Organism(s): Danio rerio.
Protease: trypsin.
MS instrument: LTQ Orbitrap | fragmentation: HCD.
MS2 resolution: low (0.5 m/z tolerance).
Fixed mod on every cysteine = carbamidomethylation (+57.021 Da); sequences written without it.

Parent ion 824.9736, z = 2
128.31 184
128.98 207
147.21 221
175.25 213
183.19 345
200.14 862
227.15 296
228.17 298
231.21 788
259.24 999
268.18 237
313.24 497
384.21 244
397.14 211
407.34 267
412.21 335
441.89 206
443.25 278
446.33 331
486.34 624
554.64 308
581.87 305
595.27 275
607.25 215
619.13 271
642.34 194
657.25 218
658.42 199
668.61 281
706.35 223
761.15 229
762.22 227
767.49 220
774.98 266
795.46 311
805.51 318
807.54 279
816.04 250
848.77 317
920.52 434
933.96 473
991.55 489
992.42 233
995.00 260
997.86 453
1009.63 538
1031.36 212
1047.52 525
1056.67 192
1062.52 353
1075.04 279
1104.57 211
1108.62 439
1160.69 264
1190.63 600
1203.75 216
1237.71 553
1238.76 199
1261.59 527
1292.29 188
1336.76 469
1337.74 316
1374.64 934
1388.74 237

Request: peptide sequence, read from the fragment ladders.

For precursor m/z 824.9736 and charge 2+: neutral mass 1647.933 Da.

y series | from C-terminus | start H2O + H+ (19.018):
y1 147.21: +128.19 = K/Q
y(n) 446.33: +299.12 = possibly L/I + W
y(n) 658.42: +212.09 = possibly D + P, or L/I + V
y(n) 795.46: +137.04 = H
y(n) 1009.63: +214.17 = possibly D + V, or L/I + T
y(n) 1108.62: +98.99 = V
y(n) 1237.71: +129.09 = E
y(n) 1336.76: +99.05 = V
Beyond the last y ion, up to the whole peptide (MH+): 312.18 = tentatively R + R

b series, reading in from the N-terminus, initial value a proton (1.007):
b2 200.14: +199.13 = possibly A + K/Q
b3 313.24: +113.10 = L/I
b4 412.21: +98.97 = V
b(n) 991.55: +579.34 = a stretch of undetermined residues
b(n) 1104.57: +113.02 = L/I
b(n) 1203.75: +99.18 = V
b(n) 1388.74: +184.99 = possibly A + N, or G + K/Q
Final b -> MH+ less water: 242.19 = possibly E + L/I, or K/Q + N

Given the precursor mass, the b ion at 1388.74 and the y ion at 147.21 break bonds that are 114.00 apart: N

What the steps support is (199.13 Da)LVEV(214.17 Da)HLV(184.99 Da)N(K/Q); they leave the rest open. I and L are not distinguished.

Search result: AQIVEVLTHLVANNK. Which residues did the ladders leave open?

The gap of 199.13 is AQ, calculated 199.096.
The gap of 214.17 is LT, calculated 214.132.
The gap of 184.99 is AN, calculated 185.080.
Calculated mass 1647.931 Da; observed 1647.933 Da.

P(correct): 99%
Assignments: y1 147.21 | b2 200.14 | b3 313.24 | a4 384.21 | b4 412.21 | y4 446.33 | y6 658.42 | y7 795.46 | p-H2O++ 816.04 | b9 991.55 | b9 isotope 992.42 | y9 1009.63 | b10 1104.57 | y10 1108.62 | b11 1203.75 | y11 1237.71 | y11 isotope 1238.76 | y12 1336.76 | y12 isotope 1337.74 | b13 1388.74